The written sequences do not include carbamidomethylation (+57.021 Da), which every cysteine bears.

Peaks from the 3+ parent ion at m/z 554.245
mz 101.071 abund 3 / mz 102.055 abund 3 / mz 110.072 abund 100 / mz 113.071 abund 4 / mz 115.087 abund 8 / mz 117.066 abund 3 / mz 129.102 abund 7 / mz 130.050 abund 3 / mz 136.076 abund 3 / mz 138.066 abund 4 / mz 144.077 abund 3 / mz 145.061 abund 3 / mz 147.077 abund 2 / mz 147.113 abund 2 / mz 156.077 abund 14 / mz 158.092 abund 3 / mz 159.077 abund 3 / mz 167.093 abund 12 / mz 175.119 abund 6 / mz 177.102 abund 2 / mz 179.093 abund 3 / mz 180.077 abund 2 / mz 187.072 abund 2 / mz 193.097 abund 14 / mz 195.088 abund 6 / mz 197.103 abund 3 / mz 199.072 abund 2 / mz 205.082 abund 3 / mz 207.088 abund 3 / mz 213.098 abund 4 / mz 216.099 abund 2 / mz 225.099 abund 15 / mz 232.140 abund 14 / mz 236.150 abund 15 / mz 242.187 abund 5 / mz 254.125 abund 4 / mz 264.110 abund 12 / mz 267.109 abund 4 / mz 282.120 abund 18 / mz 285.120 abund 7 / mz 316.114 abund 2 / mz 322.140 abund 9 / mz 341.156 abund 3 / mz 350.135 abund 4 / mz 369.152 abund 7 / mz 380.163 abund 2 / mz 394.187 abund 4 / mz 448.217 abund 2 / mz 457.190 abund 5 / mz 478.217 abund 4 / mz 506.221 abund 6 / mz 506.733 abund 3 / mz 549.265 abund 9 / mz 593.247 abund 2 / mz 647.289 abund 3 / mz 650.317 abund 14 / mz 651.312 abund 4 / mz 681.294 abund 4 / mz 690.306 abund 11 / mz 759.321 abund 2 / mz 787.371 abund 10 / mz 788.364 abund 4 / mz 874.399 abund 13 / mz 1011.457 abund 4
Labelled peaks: 175.119 y1 | 232.140 y2 | 448.217 y4 | 549.265 y5 | 650.317 y6 | 787.371 y7 | 394.187 y7(2+) | 874.399 y8 | 1011.457 y9 | 690.306 y13(2+) | 145.061 b2 | 282.120 b3 | 369.152 b4 | 158.092 y1-17 | 216.099 y4-17(2+) | 681.294 y13-18(2+) | 264.110 b3-18 | 117.066 a2 | 254.125 a3 | 341.156 a4 | 159.077 internal Q(deam)G-28 | 167.093 internal GH-28 | 187.072 internal Q(deam)G | 195.088 internal GH | 197.103 internal HS-28 | 207.088 internal HS-18 | 225.099 internal HS | 110.072 immonium H
Potential peptides:
#1 SGHSGSHHSHTTSQ(deam)GR	98%
Modified residues: deamidation on Q14
Formula: C64H97N27O26
Monoisotopic mass: 1659.7098 Da
Intensity explained: 64%
Taxon: Homo sapiens
Order taken from the database: S1-G2, G5-H7, S13-Q14

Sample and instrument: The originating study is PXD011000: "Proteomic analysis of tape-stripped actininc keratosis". Sample: Homo sapiens. Conditions of this sample: material: skin stratum corneum (tape strip); clinical group: normal skin. The peptides come from proteins digested with trypsin. Recorded with HCD fragmentation (instrument: Q Exactive).